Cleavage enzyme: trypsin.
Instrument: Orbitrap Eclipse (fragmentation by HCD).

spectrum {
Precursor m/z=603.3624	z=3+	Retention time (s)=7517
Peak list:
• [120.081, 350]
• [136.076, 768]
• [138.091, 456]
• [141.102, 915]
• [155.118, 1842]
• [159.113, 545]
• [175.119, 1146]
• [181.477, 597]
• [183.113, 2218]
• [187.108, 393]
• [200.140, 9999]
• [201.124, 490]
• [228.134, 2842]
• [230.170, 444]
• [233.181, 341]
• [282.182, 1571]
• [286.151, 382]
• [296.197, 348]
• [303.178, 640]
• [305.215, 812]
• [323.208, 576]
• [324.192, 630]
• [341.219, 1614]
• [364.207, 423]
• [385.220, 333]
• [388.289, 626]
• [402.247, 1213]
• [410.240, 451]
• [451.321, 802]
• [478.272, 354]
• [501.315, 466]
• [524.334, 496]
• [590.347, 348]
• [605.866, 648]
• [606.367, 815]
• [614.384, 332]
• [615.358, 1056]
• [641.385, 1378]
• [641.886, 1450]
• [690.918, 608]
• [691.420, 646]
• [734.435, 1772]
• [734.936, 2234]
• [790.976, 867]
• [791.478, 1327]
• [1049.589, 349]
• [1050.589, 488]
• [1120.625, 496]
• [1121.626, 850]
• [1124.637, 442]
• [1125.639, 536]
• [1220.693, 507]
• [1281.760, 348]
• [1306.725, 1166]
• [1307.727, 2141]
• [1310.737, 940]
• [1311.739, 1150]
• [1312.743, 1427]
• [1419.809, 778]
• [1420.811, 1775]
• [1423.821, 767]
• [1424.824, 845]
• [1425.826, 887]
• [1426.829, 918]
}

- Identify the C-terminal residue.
  Arginine, written R.

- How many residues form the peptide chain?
  The peptide is 14 residues long.

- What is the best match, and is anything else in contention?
  * NLLSVAYK[TMTpro]NVVGAR [99%]

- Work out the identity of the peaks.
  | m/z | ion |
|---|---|
| 200.140 | a2 |
| 228.134 | b2 |
| 734.936 | y11(2+) 13C |
| 183.113 | int LS-H2O |
| 734.435 | y11(2+) |
| 341.219 | b3 |
| 641.886 | y9(2+) 13C |
| 641.385 | y9(2+) |
| 791.478 | y12(2+) 13C |
| 402.247 | y4 |
| 175.119 | y1 |
| 615.358 | y6 |
| 790.976 | y12(2+) |
| 606.367 | y8(2+) 13C |
| 305.215 | tag ion |
| 136.076 | imm Y |
| 605.866 | y8(2+) |
| 691.420 | y10(2+) 13C |
| 303.178 | y3 |
| 324.192 | b3-NH3 |
| 690.918 | y10(2+) |
| 323.208 | b3-H2O |
| 159.113 | int SV-CO |
| 524.334 | y7(2+) |
| 201.124 | int LS |
| 501.315 | y5 |
| 410.240 | b4-H2O |
| 187.108 | int SV |
| 286.151 | y3-NH3 |
| 1281.760 | y9 |
| 385.220 | y4-NH3 |

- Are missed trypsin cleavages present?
  1 found, after K8.